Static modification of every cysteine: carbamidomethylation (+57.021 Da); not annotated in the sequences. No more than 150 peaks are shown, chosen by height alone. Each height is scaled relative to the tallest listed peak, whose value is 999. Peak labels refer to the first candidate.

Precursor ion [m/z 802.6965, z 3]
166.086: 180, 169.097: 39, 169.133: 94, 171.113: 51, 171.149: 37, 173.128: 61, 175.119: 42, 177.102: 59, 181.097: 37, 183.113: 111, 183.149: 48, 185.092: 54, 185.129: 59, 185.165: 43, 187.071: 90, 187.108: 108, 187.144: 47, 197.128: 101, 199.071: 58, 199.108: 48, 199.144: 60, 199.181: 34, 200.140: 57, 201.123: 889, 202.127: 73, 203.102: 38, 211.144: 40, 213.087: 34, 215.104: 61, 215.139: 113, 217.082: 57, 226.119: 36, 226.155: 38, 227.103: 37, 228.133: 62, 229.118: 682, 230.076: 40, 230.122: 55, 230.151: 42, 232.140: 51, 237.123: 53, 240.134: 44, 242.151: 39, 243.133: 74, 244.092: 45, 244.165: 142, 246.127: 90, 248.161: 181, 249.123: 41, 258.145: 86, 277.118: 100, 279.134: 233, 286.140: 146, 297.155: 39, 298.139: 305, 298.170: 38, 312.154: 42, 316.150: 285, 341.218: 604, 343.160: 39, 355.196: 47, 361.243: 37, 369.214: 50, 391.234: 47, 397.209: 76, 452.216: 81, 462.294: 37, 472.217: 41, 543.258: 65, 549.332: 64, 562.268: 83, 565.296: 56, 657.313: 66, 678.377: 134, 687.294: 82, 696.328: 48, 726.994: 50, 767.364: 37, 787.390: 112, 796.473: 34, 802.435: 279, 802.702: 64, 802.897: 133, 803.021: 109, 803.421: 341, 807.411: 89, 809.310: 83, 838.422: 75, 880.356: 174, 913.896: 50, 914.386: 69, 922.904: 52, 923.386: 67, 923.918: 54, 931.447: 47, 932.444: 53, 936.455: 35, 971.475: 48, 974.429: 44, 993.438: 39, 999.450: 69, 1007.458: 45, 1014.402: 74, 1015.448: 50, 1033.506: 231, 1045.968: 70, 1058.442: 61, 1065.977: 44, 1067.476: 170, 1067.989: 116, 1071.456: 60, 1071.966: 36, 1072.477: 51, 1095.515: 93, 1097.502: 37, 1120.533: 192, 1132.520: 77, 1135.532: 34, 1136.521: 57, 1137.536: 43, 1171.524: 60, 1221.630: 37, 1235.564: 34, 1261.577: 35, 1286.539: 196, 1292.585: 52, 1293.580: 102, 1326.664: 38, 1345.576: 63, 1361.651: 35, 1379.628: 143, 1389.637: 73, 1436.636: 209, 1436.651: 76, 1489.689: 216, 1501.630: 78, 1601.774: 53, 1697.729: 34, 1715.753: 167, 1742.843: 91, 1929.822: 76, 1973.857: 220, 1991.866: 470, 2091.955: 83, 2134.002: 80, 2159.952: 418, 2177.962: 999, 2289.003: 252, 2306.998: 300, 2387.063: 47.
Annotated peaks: y(2) +TK at 248.161; y(3) +L at 361.243; y(4) +T at 462.294; y(5) +S at 549.332; y(7) +EE at 807.411; y(8) +E at 936.455; y(9) +P at 1033.506; y(10) +S at 1120.533; y(11) +D at 1235.564; y(13) +VE[Cation:Ca] at 1501.630; y(15) +TL at 1715.753; y(16)++ +E at 922.904; y(17) +F at 1991.866; y(18)++ +V at 1045.968; y(19) +S at 2177.962; y(20) +E at 2306.998; b(2) +VE at 229.118; b(3) +S at 316.150; b(10) at 1171.524; b(11) +D at 1286.539; y(2)-H2O at 230.151; y(15)-H2O at 1697.729; y(16)-H2O++ at 913.896; y(16)-NH3++ at 914.386; y(17)-H2O at 1973.857; y(19)-H2O at 2159.952; y(20)-H2O at 2289.003; b(3)-H2O at 298.139; b(4)-H2O at 397.209; a(2) at 201.123; p+++ at 802.702; SV-H2O internal at 169.097; SP internal at 185.092; SV internal at 187.108; TL-CO internal at 187.144; TL-H2O internal at 197.128; ES-H2O internal at 199.071; PE-CO internal at 199.108; TL internal at 215.139; ES internal at 217.082; PE internal at 227.103; FE-CO internal at 249.123; FE internal at 277.118; a(2) iso1 at 202.127; b(2) iso1 at 230.122
Possible identities:
- VESVFETLVEDSPEEESTLTK with a calcium ion in place of two protons (+37.947 Da) (unlocalised) (confidence 0.90)
From protein: Hypoxia up-regulated protein 1 (Hyou1, Q9JKR6); Location: 556-576; Organism: Mus musculus; Neutral mass: 2405.068 Da

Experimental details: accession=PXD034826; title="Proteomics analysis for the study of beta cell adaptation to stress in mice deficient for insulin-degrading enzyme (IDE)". The sample originates from Mus musculus. Sample conditions: strain: NOD; material: pancreatic islets. Enzymatic digestion was performed using trypsin. The mass spectrometer was timsTOF. Processing: isotope clusters collapsed and converted to charge 1; other peaks left as measured.